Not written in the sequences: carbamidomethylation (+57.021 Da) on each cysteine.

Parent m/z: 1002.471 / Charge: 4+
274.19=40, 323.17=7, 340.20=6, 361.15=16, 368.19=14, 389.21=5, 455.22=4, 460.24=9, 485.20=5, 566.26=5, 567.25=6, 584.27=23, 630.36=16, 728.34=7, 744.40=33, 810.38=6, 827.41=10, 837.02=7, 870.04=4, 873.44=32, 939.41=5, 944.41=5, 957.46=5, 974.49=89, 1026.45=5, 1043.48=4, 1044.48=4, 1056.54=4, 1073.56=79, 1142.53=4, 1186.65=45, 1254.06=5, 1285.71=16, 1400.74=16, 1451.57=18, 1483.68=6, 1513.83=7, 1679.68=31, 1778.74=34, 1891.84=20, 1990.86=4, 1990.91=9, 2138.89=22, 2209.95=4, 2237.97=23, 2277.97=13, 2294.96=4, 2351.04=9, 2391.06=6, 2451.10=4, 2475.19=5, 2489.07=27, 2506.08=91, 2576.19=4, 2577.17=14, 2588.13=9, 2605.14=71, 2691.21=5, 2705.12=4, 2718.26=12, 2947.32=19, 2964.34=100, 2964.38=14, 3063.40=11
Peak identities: 274.19 = y2 +VR; 389.21 = y3 +D; 630.36 = y6 +GLA; 744.40 = y7 +N; 873.44 = y8 +E; 974.49 = y9 +T; 1073.56 = y10 +V; 1186.65 = y11 +I; 1285.71 = y12 +V; 1400.74 = y13 +D; 1513.83 = y14 +L; 2475.19 = y22; 2964.38 = y26; 485.20 = b5; 584.27 = b6 +V; 944.41 = b9 +SCI; 1043.48 = b10 +V; 957.46 = y9-17; 1056.54 = y10-17; 2718.26 = y24-18; 566.26 = b6-18; 567.25 = b6-17; 1026.45 = b10-17; 2705.12 = b24-17; 361.15 = internal-SCI; 368.19 = internal-PNGV; 455.22 = internal-PNGVS
Best match: TDPNGVSCIVPMCTHVDQTEHDLDVIVTENGLADVR, 90%
Mods: only the fixed ones
Formula: C166H268N48O61S3
Cleavages seen: 16 of 35
Species: Sordaria macrospora
Measured neutral mass: 4005.855 Da
Order not fixed by the main ion series: T1-G5, S7-I9, P11-T14, H15-D22, G31-A33, V35-R36

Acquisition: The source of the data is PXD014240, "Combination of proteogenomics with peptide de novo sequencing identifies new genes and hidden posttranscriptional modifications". The origin of the sample is Sordaria macrospora. The sample: strain: R19027 (wild type); genotype: wild type; genome: PRJNA391581; material: mycelium; time: 7 days; medium: BMM liquid medium; method: trypsin digestion, pH 8. The digesting enzyme was trypsin.